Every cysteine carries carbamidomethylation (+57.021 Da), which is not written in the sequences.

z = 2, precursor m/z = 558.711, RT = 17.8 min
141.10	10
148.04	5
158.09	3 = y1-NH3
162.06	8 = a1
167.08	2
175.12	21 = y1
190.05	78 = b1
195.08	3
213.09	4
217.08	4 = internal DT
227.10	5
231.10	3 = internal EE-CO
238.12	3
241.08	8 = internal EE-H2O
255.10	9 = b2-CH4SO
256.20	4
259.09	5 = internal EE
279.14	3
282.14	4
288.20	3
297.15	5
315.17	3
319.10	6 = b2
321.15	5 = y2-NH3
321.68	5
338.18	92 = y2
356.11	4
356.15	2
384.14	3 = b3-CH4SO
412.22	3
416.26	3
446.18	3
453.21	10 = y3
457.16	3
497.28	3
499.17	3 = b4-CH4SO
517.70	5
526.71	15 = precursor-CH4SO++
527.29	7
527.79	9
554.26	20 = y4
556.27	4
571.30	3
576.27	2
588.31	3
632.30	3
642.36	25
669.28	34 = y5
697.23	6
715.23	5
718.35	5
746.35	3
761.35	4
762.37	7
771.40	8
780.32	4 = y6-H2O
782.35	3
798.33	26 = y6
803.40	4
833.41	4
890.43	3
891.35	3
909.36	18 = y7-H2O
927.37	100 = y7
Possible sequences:
- [Acetyl]-M[Oxidation]EEDTDYR (firm)
Theoretical neutral mass: 1115.4077 Da
Observed mass: 1115.407 Da

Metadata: The origin of the sample is Homo sapiens. Sample details: run type: fraction series; strain: Jurkat; material: cell lysate; extract: ubiquitinated peptides (COFRADIC enrichment); method: Q Exactive. Enzyme used for proteolysis: trypsin. The experiment used HCD for fragmentation.